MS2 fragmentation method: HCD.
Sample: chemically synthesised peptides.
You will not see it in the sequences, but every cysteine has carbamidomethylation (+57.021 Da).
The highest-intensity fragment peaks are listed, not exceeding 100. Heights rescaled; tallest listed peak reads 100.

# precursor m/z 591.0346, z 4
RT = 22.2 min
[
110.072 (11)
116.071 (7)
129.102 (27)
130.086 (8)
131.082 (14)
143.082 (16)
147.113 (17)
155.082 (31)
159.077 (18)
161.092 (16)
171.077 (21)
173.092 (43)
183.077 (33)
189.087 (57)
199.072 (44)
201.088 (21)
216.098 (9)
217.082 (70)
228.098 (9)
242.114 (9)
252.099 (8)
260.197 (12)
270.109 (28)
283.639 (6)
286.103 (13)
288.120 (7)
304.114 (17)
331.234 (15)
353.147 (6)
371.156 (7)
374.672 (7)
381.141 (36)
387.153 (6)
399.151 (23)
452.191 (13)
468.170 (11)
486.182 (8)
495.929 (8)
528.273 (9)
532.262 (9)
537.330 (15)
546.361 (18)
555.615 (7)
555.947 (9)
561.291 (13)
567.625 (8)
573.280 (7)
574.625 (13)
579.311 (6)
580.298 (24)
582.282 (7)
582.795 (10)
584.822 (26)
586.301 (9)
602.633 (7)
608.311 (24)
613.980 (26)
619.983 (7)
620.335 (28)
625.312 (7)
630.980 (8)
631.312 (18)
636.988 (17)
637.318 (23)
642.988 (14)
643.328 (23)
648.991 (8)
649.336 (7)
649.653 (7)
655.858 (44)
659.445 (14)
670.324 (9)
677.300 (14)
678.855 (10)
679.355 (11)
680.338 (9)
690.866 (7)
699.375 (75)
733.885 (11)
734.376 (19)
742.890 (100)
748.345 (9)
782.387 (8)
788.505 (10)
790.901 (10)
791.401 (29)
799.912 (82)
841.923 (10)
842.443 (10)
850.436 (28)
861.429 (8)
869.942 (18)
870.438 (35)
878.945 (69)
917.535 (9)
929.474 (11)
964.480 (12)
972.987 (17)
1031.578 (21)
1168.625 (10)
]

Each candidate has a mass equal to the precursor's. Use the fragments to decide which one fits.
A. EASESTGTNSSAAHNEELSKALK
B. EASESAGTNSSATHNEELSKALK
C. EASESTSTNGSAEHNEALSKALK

Answer: A
For the b and y ions, the match counts are 23 for A, 15 for B and 16 for C.

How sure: confident, 99%
Annotation: H immonium = 110.072, y1-H2O = 129.102, y1-NH3 = 130.086, int. AS-CO = 131.082, int. AA = 143.082, y1 = 147.113, int. AS = 159.077, int. ST-CO = 161.092, int. ST-H2O = 171.077, a2 = 173.092, b2-H2O = 183.077, int. ST = 189.087, int. SE-H2O = 199.072, b2 = 201.088, int. TN = 216.098, int. SE = 217.082, y2 = 260.197, b3-H2O = 270.109, int. SES-H2O = 286.103, b3 = 288.120, int. SES = 304.114, y3 = 331.234, b4-H2O = 399.151, int. AHNE = 452.191, b5-H2O = 486.182, y5 = 546.361, y10++ = 584.822, y17+++ = 586.301, y18+++ = 619.983, y11++ = 620.335, y19+++ = 648.991, y12++ = 655.858, y6 = 659.445, y13-NH3++ = 690.866, y13++ = 699.375, y14-H2O++ = 733.885, y14-NH3++ = 734.376, y14++ = 742.890, y15-H2O++ = 790.901, y15-NH3++ = 791.401, y15++ = 799.912, y16-NH3++ = 841.923, y16++ = 850.436, y17-H2O++ = 869.942, y17-NH3++ = 870.438, y17++ = 878.945, y8 = 917.535, y18++ = 929.474, y19-NH3++ = 964.480, y19++ = 972.987, y9 = 1031.578, y10 = 1168.625